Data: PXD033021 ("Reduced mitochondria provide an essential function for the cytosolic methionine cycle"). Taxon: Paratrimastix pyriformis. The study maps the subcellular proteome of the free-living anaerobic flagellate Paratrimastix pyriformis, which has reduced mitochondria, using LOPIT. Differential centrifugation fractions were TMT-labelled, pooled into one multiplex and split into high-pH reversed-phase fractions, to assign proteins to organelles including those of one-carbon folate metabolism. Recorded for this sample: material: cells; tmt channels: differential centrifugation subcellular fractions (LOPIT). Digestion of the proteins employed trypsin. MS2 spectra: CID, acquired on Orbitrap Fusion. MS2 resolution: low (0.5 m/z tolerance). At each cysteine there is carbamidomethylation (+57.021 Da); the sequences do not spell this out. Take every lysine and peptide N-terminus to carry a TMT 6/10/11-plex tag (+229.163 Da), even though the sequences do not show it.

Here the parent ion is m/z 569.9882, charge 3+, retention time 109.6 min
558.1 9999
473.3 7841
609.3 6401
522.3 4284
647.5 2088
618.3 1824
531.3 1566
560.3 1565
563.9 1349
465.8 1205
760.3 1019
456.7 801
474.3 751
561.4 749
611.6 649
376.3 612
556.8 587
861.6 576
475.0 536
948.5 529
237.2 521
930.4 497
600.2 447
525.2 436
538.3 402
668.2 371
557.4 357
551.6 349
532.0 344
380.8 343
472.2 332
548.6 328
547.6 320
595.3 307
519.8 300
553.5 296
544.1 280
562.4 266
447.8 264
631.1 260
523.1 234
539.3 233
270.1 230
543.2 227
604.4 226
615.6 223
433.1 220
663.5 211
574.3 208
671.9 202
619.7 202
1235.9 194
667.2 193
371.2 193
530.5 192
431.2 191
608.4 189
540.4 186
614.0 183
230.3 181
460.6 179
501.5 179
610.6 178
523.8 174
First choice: CLAWTSLSSPK
Match probability: 99%
Other contenders: -
PTMs: only the fixed ones; Molecular formula: C71[13C]8H128N16[15N]2O21S; Monoisotopic mass: 1706.9431 Da; Backbone bonds with an ion: 6 of 10; Precursor neutral mass: 1706.943 Da; Residues the ladder does not order: C1-A3, W4-T5, S6-L7
Peak annotations:
473.3 → y2
609.3 → b9-H2O++
522.3 → b7-H2O++
647.5 → y4
618.3 → b9++
531.3 → b7++
560.3 → y3
563.9 → parent-H2O+++
465.8 → b6-H2O++ or y7-H2O++
760.3 → b4 or y5
474.3 → y2 isotope
561.4 → y3 isotope
376.3 → y1
861.6 → b5
237.2 → y2++
574.3 → b3